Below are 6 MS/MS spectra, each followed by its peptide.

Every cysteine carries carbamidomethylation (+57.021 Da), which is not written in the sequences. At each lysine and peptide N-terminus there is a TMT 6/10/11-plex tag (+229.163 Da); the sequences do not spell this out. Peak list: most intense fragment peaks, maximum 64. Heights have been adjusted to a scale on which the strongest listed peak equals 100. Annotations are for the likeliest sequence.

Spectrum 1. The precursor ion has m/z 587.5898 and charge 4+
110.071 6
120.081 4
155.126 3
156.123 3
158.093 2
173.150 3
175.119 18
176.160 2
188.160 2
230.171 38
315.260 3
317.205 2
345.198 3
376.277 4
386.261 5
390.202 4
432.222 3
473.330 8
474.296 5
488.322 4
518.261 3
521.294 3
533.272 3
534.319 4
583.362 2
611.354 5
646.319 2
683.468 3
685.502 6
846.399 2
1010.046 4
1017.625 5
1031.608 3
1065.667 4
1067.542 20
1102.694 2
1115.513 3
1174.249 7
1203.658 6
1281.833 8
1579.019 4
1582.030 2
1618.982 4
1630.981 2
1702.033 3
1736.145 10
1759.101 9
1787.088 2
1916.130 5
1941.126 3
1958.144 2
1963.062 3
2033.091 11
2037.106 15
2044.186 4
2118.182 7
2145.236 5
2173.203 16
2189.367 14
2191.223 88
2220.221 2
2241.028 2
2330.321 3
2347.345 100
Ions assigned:
* 175.119 = y1
* 432.222 = y3
* 1031.608 = y6
* 1630.981 = y9
* 1702.033 = y10
* 1958.144 = y12
* 390.202 = b1
* 518.261 = b2
* 646.319 = b3
* 846.399 = b5
* 1203.658 = b6
* 1787.088 = b9
* 1916.130 = b10
* 2044.186 = b11
* 158.093 = y1-NH3
* 1941.126 = y12-NH3
* 1759.101 = a9
* 2347.345 = prec
* 230.171 = tag ion
Call: CQQAEKILKEQER, very strong, 99%
Explained intensity: 40%
From protein: Stress-induced-phosphoprotein 1 (STIP1, P31948)

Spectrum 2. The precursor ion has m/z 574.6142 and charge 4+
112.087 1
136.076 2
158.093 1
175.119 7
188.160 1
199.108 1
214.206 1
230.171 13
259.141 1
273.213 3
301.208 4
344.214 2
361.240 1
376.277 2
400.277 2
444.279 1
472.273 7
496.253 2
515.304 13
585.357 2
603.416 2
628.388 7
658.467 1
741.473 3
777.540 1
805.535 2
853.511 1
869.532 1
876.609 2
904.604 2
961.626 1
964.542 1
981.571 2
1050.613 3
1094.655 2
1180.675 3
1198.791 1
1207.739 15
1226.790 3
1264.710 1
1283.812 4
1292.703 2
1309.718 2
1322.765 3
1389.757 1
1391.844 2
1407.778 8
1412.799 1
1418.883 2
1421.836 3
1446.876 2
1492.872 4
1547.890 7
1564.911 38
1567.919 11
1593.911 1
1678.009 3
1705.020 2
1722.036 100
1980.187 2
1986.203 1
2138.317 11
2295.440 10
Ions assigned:
* 376.277 = y1
* 1391.844 = y9
* 301.208 = b1
* 658.467 = b2
* 805.535 = b3
* 904.604 = b4
* 961.626 = b5
* 273.213 = a1
* 777.540 = a3
* 876.609 = a4
* 2295.440 = prec
* 136.076 = imm(Y)
* 230.171 = tag ion
Call: AKFVGPGGYNLKK, strong, 90%
Explained intensity: 13%
From protein: Polyribonucleotide nucleotidyltransferase 1, mitochondrial (PNPT1, Q8TCS8)

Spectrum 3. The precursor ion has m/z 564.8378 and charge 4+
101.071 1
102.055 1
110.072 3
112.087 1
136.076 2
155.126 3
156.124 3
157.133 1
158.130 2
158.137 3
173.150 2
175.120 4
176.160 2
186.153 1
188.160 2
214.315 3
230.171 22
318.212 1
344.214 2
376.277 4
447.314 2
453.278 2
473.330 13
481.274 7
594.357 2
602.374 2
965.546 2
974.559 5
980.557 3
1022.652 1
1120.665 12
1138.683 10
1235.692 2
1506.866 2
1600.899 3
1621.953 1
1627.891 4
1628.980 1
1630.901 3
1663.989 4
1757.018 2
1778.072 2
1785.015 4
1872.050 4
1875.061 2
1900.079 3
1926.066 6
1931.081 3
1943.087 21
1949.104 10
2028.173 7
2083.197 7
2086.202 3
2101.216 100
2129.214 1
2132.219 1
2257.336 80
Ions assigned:
* 376.277 = y1
* 473.330 = y2
* 602.374 = y3
* 344.214 = b2
* 481.274 = b3
* 594.357 = b4
* 1022.652 = b6
* 1120.665 = b7-NH3
* 453.278 = a3
* 102.055 = imm(E)
* 110.072 = imm(H)
* 230.171 = tag ion
Call: GGHIAKDCKEPK, strong, 90%
Explained intensity: 18%
From protein: CCHC-type zinc finger nucleic acid binding protein (CNBP, P62633)

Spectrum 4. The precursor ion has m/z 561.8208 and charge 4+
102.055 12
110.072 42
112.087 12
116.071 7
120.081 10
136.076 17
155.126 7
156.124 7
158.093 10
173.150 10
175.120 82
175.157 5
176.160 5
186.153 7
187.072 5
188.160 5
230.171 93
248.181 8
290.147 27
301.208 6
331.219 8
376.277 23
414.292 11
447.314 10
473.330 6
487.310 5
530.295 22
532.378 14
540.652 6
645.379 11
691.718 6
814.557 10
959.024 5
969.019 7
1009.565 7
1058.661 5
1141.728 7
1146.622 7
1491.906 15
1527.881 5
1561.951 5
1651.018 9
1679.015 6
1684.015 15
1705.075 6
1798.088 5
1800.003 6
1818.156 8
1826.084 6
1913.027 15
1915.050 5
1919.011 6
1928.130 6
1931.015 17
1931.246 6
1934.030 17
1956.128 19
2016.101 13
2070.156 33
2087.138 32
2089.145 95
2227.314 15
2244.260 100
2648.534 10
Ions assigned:
* 175.120 = y1
* 290.147 = y2
* 331.219 = b1
* 487.310 = b3
* 1679.015 = b9
* 1826.084 = b10
* 2070.156 = b12
* 158.093 = y1-NH3
* 1651.018 = a9
* 1798.088 = a10
* 2244.260 = prec
* 102.055 = imm(E)
* 112.087 = imm(R-NH3)
* 120.081 = imm(F)
* 136.076 = imm(Y)
* 230.171 = tag ion
Call: TVGQEKKGYFEDR, very strong, 99%
Explained intensity: 43%
From protein: Glutamine synthetase (GLUL, P15104)

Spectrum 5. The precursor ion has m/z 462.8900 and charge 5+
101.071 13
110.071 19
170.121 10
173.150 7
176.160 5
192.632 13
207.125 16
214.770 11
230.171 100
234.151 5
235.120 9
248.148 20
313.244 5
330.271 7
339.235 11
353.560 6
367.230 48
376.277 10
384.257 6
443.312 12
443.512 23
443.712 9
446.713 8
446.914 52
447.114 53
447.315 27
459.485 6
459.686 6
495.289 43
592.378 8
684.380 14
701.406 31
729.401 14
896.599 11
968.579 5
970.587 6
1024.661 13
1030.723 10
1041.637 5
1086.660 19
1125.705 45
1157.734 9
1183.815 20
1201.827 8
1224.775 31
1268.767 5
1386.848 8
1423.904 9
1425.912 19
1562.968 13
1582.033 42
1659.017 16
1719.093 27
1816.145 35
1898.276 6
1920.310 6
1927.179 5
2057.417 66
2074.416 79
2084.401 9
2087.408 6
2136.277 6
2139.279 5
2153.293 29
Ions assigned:
* 376.277 = y1
* 896.599 = y3
* 1024.661 = y4
* 1125.705 = y5
* 1224.775 = y6
* 1582.033 = y7
* 1719.093 = y8
* 1816.145 = y9
* 367.230 = b1
* 495.289 = b2
* 248.148 = b2(2+)
* 729.401 = b4
* 1086.660 = b5
* 1927.179 = y10-NH3
* 1268.767 = b7-H2O
* 339.235 = a1
* 701.406 = a4
* 459.485 = prec-NH3(5+)
* 592.378 = internal PHK
* 101.071 = imm(Q)
* 110.071 = imm(H)
* 230.171 = tag ion
* 459.686 = prec-NH3(5+) M+1
Call: HQPHKVTQYKK, very strong, 99%
Explained intensity: 47%

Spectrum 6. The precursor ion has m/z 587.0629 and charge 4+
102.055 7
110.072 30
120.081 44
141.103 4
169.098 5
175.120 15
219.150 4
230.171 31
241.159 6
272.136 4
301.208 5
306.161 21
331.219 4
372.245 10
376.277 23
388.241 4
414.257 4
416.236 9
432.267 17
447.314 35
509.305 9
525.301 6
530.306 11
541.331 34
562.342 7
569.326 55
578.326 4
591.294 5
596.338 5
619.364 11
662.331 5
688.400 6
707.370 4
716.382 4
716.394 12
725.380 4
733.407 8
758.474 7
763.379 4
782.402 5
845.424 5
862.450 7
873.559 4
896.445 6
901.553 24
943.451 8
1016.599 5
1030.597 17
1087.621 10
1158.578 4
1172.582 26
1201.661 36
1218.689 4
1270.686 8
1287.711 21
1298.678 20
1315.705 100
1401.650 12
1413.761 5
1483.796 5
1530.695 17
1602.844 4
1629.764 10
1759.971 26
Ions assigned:
* 376.277 = y1
* 447.314 = y2
* 562.342 = y3
* 619.364 = y4
* 733.407 = y5
* 862.450 = y6
* 301.208 = b1
* 416.236 = b2
* 901.553 = b5
* 1030.597 = b6
* 1087.621 = b7
* 1201.661 = b8
* 1315.705 = b9
* 1483.796 = b11
* 716.382 = y5-NH3
* 845.424 = y6-NH3
* 1298.678 = b9-NH3
* 388.241 = a2
* 873.559 = a5
* 1287.711 = a9
* 102.055 = imm(E)
* 230.171 = tag ion
Call: ADAGKEGNNPAENGDAK, very strong, 99%
Explained intensity: 45%
From protein: Non-histone chromosomal protein HMG-17 (HMGN2, P05204)

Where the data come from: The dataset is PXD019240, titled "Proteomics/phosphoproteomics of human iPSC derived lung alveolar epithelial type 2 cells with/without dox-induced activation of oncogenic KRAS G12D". Sample: Homo sapiens. Cleaved with trypsin. Mass spectrometer used: Q Exactive HF-X. Charge deconvolution was applied to those fragments whose charge was readable.